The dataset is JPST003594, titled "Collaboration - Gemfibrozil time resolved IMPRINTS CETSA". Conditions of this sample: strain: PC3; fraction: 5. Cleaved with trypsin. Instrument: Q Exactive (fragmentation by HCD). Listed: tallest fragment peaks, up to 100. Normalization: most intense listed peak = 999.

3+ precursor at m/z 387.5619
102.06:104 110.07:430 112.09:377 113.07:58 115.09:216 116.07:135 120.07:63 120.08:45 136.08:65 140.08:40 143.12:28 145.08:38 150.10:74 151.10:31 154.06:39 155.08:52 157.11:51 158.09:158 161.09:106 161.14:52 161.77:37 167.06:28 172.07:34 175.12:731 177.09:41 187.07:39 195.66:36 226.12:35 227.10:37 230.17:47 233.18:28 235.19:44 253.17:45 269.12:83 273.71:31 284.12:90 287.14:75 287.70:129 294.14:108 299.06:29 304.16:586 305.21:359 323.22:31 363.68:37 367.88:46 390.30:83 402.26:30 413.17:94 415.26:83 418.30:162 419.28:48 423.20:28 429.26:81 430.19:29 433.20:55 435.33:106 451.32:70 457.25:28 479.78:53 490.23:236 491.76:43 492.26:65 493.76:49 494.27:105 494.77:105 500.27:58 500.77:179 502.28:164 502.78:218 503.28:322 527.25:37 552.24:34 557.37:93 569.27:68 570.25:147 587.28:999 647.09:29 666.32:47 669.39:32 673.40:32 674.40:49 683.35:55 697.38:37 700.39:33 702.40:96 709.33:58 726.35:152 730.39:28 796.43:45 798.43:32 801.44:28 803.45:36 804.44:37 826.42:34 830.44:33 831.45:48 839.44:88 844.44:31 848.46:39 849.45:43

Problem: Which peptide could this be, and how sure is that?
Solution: [TMTpro]-LRPGEER
Probability: 0.99

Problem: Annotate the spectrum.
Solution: 587.28 y5, 175.12 y1, 304.16 y2, 112.09 imm R-NH3, 305.21 cleaved tag, 490.23 y4, 418.30 b1, 158.09 y1-NH3, 726.35 y6-NH3, 570.25 y5-NH3, 287.70 b2++, 294.14 y5++, 102.06 imm E, 413.17 PGEE internal, 557.37 b2-NH3, 284.12 PGE internal, 390.30 a1, 429.26 b5++, 287.14 y2-NH3, 569.27 y5-H2O, 433.20 y3, 157.11 y1-H2O, 363.68 y6-NH3++

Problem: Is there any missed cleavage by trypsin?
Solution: The peptide contains none.

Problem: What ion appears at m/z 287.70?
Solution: m/z 287.70 corresponds to b2++, i.e. the first 2 residues (LR), charge 2+.

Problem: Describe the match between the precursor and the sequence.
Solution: Theory gives m/z 387.5617; the error is then +0.4 ppm.